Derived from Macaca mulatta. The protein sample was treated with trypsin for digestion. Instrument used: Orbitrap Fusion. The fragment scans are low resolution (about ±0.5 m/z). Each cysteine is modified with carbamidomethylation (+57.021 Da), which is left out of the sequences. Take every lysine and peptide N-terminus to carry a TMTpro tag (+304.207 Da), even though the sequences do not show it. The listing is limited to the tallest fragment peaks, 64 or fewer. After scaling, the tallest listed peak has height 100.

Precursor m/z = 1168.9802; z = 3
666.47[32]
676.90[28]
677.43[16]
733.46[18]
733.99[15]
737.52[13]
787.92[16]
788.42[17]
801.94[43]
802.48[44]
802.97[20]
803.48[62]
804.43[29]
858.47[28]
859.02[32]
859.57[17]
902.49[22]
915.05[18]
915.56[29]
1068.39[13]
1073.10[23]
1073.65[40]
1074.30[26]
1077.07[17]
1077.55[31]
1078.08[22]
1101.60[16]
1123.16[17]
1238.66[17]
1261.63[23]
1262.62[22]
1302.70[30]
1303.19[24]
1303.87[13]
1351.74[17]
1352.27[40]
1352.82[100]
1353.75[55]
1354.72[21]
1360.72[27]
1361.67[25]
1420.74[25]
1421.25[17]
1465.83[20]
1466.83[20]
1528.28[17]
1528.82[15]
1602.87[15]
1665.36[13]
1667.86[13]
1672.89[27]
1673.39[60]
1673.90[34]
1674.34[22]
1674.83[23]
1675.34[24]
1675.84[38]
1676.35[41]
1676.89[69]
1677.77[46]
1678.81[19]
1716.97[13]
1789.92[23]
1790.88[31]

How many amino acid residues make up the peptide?
It contains 22 residues.

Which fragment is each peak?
{"y3 +SQK": 666.47, "y4 +H": 803.48, "y5 +V": 902.49, "y7 +AQ": 1101.60, "y8 +C": 1261.63, "y9 +V": 1360.72, "y12 +SND": 1676.89, "y13 +I": 1789.92, "y16++ +LHI": 1077.55, "b1 +K": 737.52, "b6": 1352.82, "b6++": 676.90, "b7 +L": 1465.83, "b7++": 733.46, "b8 +H": 1602.87, "b8++": 801.94, "b9++ +I": 858.47, "b10++ +I": 915.05, "b13++ +SND": 1073.10, "b16++ +VCA": 1238.66, "b17++ +Q": 1302.70, "b18++ +V": 1351.74, "b19++ +H": 1420.74, "b21++ +SQ": 1528.28, "y4 M+1": 804.43, "y8 M+1": 1262.62, "b6 M+1": 1353.75, "y9 M+1": 1361.67, "b7 M+1": 1466.83, "y12 M+1": 1677.77, "y13 M+1": 1790.88}

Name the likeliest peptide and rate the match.
KLQCVDLHIISNDVCAQVHSQK
Probability correct: 0.99

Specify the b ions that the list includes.
b1, b6, b7, b8, b9, b10, b13, b16, b17, b18, b19 and b21.

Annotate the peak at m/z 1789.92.
Peak at m/z 1789.92, assigned y13: the last 13 residues (ISNDVCAQVHSQK), charge 1+.

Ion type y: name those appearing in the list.
y3, y4, y5, y7, y8, y9, y12, y13 and y16.